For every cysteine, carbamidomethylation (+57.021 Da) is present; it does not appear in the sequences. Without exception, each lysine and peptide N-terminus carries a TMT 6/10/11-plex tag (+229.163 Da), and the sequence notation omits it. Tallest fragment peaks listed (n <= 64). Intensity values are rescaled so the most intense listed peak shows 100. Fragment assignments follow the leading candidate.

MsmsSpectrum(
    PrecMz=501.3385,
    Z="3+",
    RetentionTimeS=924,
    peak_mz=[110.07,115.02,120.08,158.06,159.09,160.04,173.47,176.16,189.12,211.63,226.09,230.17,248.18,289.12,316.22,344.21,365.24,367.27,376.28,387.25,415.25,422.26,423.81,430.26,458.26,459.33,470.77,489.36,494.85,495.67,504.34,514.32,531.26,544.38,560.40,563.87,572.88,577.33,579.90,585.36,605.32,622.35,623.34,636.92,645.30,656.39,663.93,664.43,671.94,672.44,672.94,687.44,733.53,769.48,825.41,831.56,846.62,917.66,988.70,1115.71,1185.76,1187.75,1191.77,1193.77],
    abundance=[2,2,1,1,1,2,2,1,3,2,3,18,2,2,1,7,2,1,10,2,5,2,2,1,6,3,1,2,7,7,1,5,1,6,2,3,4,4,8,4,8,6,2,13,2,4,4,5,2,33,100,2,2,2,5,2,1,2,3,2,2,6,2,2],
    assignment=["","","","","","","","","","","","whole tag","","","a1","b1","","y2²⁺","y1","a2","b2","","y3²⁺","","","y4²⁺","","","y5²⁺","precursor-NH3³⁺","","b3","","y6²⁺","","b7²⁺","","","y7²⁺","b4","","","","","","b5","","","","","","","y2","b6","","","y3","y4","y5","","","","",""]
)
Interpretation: NAVAALKK, 99%
Formula: C60[13C]12H127N14[15N]3O16 | Calculated monoisotopic mass: 1500.9960 Da | Precursor mass error: -1.6 ppm | Explained intensity: 29% | Bond coverage: 7 of 7 | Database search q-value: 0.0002 | Source protein: ATP phosphoribosyltransferase (CTHT_0031930, G0S4W7)

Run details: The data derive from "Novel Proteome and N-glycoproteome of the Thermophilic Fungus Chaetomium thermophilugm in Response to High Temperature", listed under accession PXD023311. In terms of species, the sample is from Thermochaetoides thermophila. The sample: strain: CGMCC 3.17990; material: mycelium; medium: CCM medium; time: 3 days growth; temperature: 30, 50 and 55 °C mixed in one TMT set; fraction: 15. enzyme=trypsin. Note that the data were acquired on Q Exactive Plus with HCD fragmentation.